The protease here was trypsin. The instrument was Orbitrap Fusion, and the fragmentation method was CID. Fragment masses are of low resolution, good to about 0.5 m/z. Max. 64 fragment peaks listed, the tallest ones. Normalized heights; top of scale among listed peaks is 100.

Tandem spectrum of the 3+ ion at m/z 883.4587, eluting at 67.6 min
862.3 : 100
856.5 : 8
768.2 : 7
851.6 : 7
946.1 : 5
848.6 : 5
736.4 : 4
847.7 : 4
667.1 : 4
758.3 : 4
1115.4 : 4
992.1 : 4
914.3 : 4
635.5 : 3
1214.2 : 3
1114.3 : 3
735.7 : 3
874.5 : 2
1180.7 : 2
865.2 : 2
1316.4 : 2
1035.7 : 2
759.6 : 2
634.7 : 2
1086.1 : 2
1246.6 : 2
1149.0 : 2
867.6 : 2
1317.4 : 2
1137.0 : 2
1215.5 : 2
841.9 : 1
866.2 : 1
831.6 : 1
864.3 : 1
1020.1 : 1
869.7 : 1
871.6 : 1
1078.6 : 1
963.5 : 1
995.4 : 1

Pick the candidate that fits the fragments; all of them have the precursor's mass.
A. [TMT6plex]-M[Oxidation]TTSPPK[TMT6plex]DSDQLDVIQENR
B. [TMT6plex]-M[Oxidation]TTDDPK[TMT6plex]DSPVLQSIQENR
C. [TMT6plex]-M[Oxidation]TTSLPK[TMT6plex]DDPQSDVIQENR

A, [TMT6plex]-M[Oxidation]TTSPPK[TMT6plex]DSDQLDVIQENR. Matched b and y fragment ions: 13 for A, 9 for B and 8 for C.

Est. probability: 0.99
Marked peaks: y6 758.3, b13^2 946.1, y15^2 992.1, y16^2 1035.7, y9 1114.3, b17^2 1180.7, y11 1316.4, y11 isotope 1317.4